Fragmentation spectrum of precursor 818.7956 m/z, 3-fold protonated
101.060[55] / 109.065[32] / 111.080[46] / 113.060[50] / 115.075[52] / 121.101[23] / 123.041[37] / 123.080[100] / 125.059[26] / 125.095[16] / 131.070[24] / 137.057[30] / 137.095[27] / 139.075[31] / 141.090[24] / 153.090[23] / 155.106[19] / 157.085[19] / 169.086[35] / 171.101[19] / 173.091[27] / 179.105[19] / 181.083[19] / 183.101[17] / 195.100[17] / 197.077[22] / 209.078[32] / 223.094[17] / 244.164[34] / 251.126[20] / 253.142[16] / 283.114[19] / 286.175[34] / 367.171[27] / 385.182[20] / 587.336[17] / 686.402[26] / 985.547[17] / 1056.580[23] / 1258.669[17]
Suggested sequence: TALLDAAGVASLLTTAEAVVTEIPK, 90%
Mods: none
Calculated monoisotopic mass: 2453.3629 Da
Error: +0.9 ppm
Cleavages seen: 8 of 24
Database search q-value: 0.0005
Taxon: Mus musculus
Measured neutral mass: 2453.365 Da
Order not fixed by the main ion series: T1-A2, L4-L13, E17-V19, T21-I23, P24-K25
Fragment assignments:
b2	173.091
y2	244.164
b3	286.175
y5	587.336
y6	686.402
y9	985.547
y10	1056.580
y12	1258.669

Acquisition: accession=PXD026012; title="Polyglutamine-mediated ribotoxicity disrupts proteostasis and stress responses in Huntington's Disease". Species listed for the study: Homo sapiens and Mus musculus. The sample: method: HCD, Orbitrap MS/MS peak list (MaxQuant). Proteolysis was carried out with trypsin. Fragments with a clear isotope pattern were recalculated as singly charged ions.